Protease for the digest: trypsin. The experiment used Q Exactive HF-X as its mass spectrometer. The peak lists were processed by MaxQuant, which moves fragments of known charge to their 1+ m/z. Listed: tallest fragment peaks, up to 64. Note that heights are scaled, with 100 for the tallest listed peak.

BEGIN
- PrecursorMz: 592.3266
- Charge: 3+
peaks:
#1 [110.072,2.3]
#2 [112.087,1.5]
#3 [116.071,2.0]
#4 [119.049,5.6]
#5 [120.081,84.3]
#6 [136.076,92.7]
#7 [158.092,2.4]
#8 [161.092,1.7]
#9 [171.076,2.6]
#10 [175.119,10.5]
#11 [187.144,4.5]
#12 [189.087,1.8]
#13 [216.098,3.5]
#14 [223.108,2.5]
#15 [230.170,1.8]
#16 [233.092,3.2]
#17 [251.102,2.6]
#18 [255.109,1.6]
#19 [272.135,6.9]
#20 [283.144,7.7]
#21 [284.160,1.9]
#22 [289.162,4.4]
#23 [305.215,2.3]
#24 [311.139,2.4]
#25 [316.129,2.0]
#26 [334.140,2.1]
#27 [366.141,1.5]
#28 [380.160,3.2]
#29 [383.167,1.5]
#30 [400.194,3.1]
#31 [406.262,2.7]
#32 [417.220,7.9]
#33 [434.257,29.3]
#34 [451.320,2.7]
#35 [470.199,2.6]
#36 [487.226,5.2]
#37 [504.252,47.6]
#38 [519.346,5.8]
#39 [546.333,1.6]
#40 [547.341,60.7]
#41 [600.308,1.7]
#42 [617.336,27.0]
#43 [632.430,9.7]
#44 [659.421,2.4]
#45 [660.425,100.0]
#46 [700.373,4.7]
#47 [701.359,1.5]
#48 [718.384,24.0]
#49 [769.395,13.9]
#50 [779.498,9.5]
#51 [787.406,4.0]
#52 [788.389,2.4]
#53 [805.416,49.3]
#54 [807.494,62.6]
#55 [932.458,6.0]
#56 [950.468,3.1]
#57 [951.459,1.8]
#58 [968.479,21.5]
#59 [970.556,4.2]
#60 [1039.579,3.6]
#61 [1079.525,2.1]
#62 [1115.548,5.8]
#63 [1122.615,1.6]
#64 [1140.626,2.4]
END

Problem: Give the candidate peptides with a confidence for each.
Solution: (+304.21)-ELLFYSTLSQNR
Probability: 0.99
Runners-up: n/a

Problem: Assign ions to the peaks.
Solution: 112.09 immonium R-NH3, 120.08 immonium F, 136.08 immonium Y, 158.09 y1-NH3+, 161.09 internal-ST-CO, 171.08 internal-ST-H2O, 175.12 y1+, 189.09 internal-ST, 216.10 internal-SQ, 223.11 internal-YS-CO, 233.09 internal-YS-H2O, 251.10 internal-YS, 272.14 y2-NH3+, 283.14 internal-FY-CO, 289.16 y2+, 305.22 whole tag, 311.14 internal-FY, 400.19 y3-NH3+, 406.26 a1+, 417.22 y3+, 434.26 b1+, 487.23 y4-NH3+, 504.25 y4+, 519.35 a2+, 547.34 b2+, 600.31 y5-NH3+, 617.34 y5+, 632.43 a3+, 660.43 b3+, 700.37 y6-H2O+, 701.36 y6-NH3+, 718.38 y6+, 779.50 a4+, 787.41 y7-H2O+, 788.39 y7-NH3+, 805.42 y7+, 807.49 b4+, 950.47 y8-H2O+, 951.46 y8-NH3+, 968.48 y8+, 970.56 b5+, 1039.58 b6-H2O+, 1115.55 y9+, 1140.63 b7-H2O+